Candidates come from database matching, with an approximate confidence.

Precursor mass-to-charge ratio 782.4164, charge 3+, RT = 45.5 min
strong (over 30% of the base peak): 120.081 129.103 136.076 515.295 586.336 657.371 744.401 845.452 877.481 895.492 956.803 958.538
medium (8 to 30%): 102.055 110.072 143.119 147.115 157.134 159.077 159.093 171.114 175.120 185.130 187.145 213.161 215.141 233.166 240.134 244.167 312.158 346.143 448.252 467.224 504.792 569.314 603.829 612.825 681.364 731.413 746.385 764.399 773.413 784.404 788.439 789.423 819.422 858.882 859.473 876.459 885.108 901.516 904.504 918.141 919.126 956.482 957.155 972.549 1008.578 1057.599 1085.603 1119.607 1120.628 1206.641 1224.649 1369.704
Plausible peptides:
  ETHVLTTIIESYITSAAPVGSR | probable, 90%
PTMs: none
Formula: C103H169N27O35
Calculated mass: 2344.2274 Da
Backbone bonds with an ion: 13 of 21
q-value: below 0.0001
Protein: Heat-inducible transcription repressor HrcA (hrcA, Q72DW6)
Organism: Nitratidesulfovibrio vulgaris
Marked peaks: {"102.055": "a1", "110.072": "immonium H", "136.076": "immonium Y", "159.077": "internal-SA", "175.120": "y1", "187.145": "internal-LT-CO", "213.161": "internal-VL", "215.141": "internal-LT", "240.134": "internal-AAP", "448.252": "b8^2+", "467.224": "b4", "504.792": "b9^2+", "515.295": "y5", "569.314": "b10^2+", "586.336": "y6", "603.829": "b11-H2O^2+", "612.825": "b11^2+", "657.371": "y7", "681.364": "b6", "744.401": "y8", "764.399": "b7-H2O", "773.413": "y15-H2O^2+", "845.452": "y9", "877.481": "b8-H2O", "895.492": "b8", "958.538": "y10", "1008.578": "b9", "1119.607": "b10-H2O", "1206.641": "b11-H2O", "1224.649": "b11", "1369.704": "b12-H2O"}

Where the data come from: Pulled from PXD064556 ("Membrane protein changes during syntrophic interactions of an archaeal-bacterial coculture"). The study covers Nitratidesulfovibrio vulgaris str. Hildenborough and Methanococcus maripaludis S2. Experimental condition: material: whole cells; medium: CCMA medium, anaerobic, 37 °C; time: stationary phase. Digest: trypsin. The instrument in this experiment was Orbitrap Exploris 480; ions were fragmented by HCD.